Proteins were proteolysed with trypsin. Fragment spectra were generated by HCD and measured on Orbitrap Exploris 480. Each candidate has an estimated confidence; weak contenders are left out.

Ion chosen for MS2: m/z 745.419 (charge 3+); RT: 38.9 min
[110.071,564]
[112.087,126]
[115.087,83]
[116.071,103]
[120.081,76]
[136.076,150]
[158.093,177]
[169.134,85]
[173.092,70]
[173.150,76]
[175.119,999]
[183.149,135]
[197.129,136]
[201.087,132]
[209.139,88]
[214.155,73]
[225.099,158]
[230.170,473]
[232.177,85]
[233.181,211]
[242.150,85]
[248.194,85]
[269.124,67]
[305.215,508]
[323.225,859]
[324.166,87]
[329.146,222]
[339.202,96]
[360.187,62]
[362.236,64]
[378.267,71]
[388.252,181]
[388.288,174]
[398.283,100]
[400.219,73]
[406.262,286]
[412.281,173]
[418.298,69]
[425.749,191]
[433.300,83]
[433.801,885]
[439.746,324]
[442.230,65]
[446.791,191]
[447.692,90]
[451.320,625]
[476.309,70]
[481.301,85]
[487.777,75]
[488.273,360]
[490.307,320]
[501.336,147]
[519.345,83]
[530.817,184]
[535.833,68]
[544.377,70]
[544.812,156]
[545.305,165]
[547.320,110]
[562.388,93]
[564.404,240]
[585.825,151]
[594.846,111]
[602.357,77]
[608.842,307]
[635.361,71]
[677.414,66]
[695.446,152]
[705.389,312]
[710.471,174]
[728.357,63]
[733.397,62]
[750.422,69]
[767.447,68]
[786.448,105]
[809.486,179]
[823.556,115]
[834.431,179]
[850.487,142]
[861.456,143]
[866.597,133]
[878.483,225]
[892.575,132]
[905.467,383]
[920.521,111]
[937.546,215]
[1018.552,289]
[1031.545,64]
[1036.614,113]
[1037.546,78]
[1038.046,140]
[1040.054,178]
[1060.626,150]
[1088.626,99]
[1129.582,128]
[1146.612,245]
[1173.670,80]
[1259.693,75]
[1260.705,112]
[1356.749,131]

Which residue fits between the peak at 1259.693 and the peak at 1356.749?
Delta = 97.056; match: proline (P) (residue mass 97.053).

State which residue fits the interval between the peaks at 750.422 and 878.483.
Difference 128.061, in line with glutamine (Q) (residue mass 128.059).

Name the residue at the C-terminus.
R, arginine.

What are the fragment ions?
112.09 imm. R-NH3, 158.09 y1-NH3, 175.12 y1, 305.22 whole tag, 339.20 QPI internal, 360.19 y3-NH3, 439.75 b5²⁺, 442.23 QIAE internal, 488.27 b6²⁺, 544.81 b7²⁺, 547.32 y5, 602.36 b3-NH3, 608.84 b8²⁺, 705.39 y7, 733.40 b4-NH3, 750.42 b4, 834.43 y8, 850.49 a5, 861.46 b5-NH3, 878.48 b5, 905.47 y9, 1018.55 y10, 1060.63 a7, 1088.63 b7, 1129.58 y11-NH3, 1146.61 y11, 1259.69 y12, 1260.71 y12+i, 1356.75 y13

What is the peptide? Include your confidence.
(tmtpro)-RASMQPIQIAEGTGITTR [90%]

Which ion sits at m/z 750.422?
m/z 750.422 represents b4, namely the first 4 residues (RASM), charge 1+.

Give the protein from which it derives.
Nuclear mitotic apparatus protein 1 (NUMA1, Q14980), residues 1967 to 1984.

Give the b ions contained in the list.
b4, b5, b6, b7 and b8.